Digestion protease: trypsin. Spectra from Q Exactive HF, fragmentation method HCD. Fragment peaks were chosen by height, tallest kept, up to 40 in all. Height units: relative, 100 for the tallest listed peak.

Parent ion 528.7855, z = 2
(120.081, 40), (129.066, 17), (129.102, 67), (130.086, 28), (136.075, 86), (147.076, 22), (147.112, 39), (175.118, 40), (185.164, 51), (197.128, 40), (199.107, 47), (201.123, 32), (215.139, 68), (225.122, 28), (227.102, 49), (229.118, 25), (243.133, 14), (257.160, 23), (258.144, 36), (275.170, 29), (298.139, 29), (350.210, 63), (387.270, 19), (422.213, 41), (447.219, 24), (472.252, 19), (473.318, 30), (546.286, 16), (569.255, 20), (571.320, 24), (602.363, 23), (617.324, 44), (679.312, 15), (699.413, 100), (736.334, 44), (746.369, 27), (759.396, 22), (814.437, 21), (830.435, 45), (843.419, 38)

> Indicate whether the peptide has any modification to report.
The answer is no.

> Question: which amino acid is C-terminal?
Lysine (K).

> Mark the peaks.
147.11 -> y1 | 473.32 -> y4 | 602.36 -> y5 | 699.41 -> y6 | 350.21 -> y6++ | 814.44 -> y7 | 243.13 -> b2 | 129.10 -> y1-H2O | 130.09 -> y1-NH3 | 225.12 -> b2-H2O | 447.22 -> b8-NH3++ | 215.14 -> a2

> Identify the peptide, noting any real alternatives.
ELDPEGLRK
Confidence: confident

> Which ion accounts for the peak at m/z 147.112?
The identity of the m/z 147.112 peak is y1: the last residue (K), charge 1+.

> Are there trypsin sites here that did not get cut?
Cleavage was missed after R8, for a total of 1.